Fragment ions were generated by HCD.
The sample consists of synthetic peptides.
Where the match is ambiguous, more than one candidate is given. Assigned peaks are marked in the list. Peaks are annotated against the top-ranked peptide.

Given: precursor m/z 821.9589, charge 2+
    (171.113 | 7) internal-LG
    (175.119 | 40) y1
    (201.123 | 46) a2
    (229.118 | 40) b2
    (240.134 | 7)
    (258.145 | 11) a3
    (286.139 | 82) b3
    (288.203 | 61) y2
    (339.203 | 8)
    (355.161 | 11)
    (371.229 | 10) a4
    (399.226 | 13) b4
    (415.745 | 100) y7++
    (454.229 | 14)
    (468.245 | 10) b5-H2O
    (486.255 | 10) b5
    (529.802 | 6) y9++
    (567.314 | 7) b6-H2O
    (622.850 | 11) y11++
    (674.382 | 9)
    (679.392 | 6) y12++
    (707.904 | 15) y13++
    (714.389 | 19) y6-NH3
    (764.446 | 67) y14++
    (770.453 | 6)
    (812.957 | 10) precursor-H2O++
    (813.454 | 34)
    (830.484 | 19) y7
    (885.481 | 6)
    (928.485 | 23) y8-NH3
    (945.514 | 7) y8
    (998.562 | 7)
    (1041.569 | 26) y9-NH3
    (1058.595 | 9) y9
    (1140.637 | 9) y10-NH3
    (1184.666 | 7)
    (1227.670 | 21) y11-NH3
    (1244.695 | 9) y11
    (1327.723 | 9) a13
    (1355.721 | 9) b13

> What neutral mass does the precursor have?
1641.903 Da, i.e. (m/z − 1.00728) × 2.

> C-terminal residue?
R = arginine.

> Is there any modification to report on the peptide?
Negative.

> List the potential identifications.
DLGLSVLDVSARELR
Assignment confidence: 0.99

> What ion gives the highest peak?
The m/z 415.745 peak is y7++, meaning the last 7 residues (VSARELR), charge 2+.

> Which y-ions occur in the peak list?
y1, y2, y7, y8, y9, y11, y12, y13 and y14.